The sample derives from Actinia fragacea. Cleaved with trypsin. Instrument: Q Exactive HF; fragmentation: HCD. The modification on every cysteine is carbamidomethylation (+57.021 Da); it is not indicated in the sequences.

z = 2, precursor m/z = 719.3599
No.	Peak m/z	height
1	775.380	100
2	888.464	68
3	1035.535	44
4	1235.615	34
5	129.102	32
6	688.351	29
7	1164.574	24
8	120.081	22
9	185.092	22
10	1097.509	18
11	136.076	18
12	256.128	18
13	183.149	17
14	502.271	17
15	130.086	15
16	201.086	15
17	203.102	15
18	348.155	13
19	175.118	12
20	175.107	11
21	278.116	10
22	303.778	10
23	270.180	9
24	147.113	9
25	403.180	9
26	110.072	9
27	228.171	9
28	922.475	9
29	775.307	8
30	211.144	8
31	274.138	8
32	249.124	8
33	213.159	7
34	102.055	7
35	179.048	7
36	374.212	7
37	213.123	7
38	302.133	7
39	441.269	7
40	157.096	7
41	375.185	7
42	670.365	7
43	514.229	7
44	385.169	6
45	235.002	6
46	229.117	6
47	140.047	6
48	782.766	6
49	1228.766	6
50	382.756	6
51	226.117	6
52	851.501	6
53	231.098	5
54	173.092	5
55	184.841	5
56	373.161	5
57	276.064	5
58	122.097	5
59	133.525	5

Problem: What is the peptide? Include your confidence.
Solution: TTAEFLSWQQAR
Confidence in the match: very high

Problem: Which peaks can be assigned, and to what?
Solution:
775.380 → y6
888.464 → y7
1035.535 → y8
1235.615 → y10
688.351 → y5
1164.574 → y9
120.081 → imm F
185.092 → b2-18
256.128 → b3-18
502.271 → y4
201.086 → int(AE)
203.102 → b2
348.155 → int(AEF)
175.118 → y1
175.107 → a2
403.180 → b4
274.138 → b3
102.055 → imm E
374.212 → y3
302.133 → int(TAE)
375.185 → a4
385.169 → b4-18
173.092 → int(TA)

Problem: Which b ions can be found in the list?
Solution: b2, b3 and b4.